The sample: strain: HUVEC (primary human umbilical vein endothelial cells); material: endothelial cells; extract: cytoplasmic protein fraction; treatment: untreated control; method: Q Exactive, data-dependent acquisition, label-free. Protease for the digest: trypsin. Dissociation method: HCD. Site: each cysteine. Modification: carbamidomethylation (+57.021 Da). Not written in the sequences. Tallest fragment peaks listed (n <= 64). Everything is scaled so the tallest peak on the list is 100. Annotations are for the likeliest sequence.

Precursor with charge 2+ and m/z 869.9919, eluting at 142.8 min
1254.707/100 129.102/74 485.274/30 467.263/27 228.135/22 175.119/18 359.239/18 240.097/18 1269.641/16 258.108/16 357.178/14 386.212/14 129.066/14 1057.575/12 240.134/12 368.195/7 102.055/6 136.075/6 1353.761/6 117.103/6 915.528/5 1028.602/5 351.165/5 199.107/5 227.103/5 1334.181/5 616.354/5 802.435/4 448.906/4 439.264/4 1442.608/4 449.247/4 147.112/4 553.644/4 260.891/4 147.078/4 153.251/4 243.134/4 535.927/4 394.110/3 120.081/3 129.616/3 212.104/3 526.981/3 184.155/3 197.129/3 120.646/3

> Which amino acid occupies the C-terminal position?
That is arginine (R).

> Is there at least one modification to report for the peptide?
Negative.

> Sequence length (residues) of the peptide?
Peptide length = 15 residues.

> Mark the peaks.
175.119 y1 | 359.239 y3 | 802.435 y7 | 915.528 y8 | 1028.602 y9 | 1254.707 y11 | 1353.761 y12 | 258.108 b2 | 485.274 b4 | 240.097 b2-18 | 368.195 b3-18 | 467.263 b4-18 | 102.055 a1 | 197.129 int(VP) | 199.107 int(PE-28) | 227.103 int(PE) | 243.134 int(EI)

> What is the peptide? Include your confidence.
EQKVPEILQLSDALR
P(correct): 0.99

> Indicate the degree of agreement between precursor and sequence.
Against the calculated m/z of 869.9885, the error is +3.9 ppm.

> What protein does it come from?
Cysteine--tRNA ligase, cytoplasmic (CARS1, P49589), residues 604 to 618.